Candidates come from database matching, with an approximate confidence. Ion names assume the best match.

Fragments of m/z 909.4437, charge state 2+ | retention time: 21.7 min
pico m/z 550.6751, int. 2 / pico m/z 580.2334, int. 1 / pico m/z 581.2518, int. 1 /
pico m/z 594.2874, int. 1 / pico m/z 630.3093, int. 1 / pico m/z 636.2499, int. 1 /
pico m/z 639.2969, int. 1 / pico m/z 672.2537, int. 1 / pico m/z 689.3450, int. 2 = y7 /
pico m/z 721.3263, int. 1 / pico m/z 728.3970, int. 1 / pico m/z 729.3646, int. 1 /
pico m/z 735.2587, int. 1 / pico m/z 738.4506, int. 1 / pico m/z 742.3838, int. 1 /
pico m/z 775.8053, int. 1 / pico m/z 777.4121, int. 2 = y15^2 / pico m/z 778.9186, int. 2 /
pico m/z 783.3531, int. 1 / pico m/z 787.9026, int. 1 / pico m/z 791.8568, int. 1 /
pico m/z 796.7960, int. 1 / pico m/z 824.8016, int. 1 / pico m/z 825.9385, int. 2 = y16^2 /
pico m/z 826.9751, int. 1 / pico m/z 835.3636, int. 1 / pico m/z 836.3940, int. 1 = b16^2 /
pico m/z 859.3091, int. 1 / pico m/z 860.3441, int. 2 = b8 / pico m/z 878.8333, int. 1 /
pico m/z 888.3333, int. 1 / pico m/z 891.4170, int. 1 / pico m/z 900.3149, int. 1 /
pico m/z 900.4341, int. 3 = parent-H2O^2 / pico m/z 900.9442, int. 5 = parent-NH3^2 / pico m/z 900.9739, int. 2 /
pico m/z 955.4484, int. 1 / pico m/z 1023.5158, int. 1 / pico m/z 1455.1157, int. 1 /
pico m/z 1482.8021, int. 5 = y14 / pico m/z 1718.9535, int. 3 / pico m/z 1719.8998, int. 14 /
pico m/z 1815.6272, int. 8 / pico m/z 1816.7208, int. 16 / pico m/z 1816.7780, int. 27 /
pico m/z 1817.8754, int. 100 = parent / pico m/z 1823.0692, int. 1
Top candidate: S(ph)PAPKPSDLRPGDVSSK
Estimated confidence: 0.90
Formula: C74H125N22O29P
Theoretical neutral mass: 1816.8720 Da
Matched intensity: 52%
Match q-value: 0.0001
Precursor neutral mass: 1816.873 Da
Order not shown by the fragments: P4-D8, L9-R10, P11-S16

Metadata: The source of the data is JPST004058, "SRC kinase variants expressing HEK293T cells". Organism: Homo sapiens. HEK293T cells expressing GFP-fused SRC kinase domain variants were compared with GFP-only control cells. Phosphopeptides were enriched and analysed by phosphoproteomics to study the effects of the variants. Recorded for this sample: strain: HEK293T; material: cell lysate; extract: TiO2 phosphopeptide enrichment. enzyme=trypsin.